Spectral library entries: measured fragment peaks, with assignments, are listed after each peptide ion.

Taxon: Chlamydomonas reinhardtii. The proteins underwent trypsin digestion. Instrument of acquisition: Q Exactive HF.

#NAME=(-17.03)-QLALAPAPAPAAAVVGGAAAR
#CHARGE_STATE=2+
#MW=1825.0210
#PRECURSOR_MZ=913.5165
peak_mz|I|Ion
154.12|41|
158.14|34|
169.10|101|int AP
175.12|48|y1
183.15|29|
185.09|36|
211.14|28|
228.13|14|
232.14|37|
240.13|56|int APA
256.13|77|
259.14|14|
266.15|31|int PAP
268.17|18|a3
276.17|46|
289.16|23|
296.16|58|b3
302.15|13|
302.78|11|
309.19|17|
311.17|22|int APAA
327.17|15|
328.22|32|
337.19|79|int APAP
355.16|16|
367.23|12|
381.25|163|a4
409.24|259|b4
431.19|19|
445.25|15|y5
468.28|17|
475.24|18|
480.28|121|b5
502.28|53|y6
505.79|136|y12++
509.31|11|int PAAAVV
544.19|10|
578.32|24|
588.33|17|
589.84|82|y14++
601.34|64|y7
610.40|12|
625.35|26|y15++
636.34|27|
673.87|45|y16++
677.40|13|
700.41|49|y8
703.40|21|
709.39|38|y17++
741.90|32|
771.45|50|y9
830.91|61|
842.49|52|y10
935.55|97|
976.61|23|
1010.57|334|y12
1081.59|40|
1178.66|503|y14
1249.71|44|y15
1329.71|22|
1346.75|999|y16
1363.69|48|
1417.78|37|y17
1482.80|130|
$$$$
Confidence: confident